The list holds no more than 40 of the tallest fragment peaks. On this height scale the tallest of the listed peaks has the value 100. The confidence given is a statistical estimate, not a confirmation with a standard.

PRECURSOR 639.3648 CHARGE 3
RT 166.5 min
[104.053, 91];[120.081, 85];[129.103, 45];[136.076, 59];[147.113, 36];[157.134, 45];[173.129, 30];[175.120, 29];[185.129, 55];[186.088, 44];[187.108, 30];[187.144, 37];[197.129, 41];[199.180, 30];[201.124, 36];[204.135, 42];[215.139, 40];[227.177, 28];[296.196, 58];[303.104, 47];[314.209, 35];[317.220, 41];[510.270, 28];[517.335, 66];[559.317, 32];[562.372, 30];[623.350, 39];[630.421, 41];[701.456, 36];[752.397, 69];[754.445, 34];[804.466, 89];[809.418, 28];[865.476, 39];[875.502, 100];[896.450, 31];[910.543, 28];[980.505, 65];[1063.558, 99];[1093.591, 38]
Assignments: 147.113: y1 | 204.135: y2 | 317.220: y3 | 517.335: y5 | 630.421: y6 | 701.456: y7 | 804.466: y8 | 875.502: y9 | 1063.558: y11 | 752.397: y16^2 | 215.139: b2 | 314.209: b3 | 754.445: b8 | 910.543: b10 | 129.103: y1-H2O | 187.108: y2-NH3 | 197.129: b2-H2O | 296.196: b3-H2O | 187.144: a2 | 157.134: int(AI-CO) | 173.129: int(TV-CO) | 185.129: int(AI) | 186.088: int(GQ) | 199.180: int(IL-CO) | 201.124: int(TV) | 227.177: int(IL) | 104.053: imm M
Ranked matches:
- ITVVGVGQVGMACAISILGK, confident
Modifications: none | Formula: C84H150N22O24S2 | Calculated monoisotopic mass: 1915.0635 Da | Error: +4.7 ppm | Bond coverage: 14 of 19 | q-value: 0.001 | Protein match: L-lactate dehydrogenase B chain (LDHB, P07195)

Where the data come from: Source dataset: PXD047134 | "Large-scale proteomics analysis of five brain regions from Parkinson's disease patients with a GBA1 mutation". Species: Homo sapiens. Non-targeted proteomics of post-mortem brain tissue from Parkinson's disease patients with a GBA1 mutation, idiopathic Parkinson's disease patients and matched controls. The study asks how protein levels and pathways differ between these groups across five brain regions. Recorded for this sample: material: brain tissue; clinical group: idiopathic Parkinson's disease. Peptides were produced with trypsin as the protease. These are HCD spectra acquired on Q Exactive HF.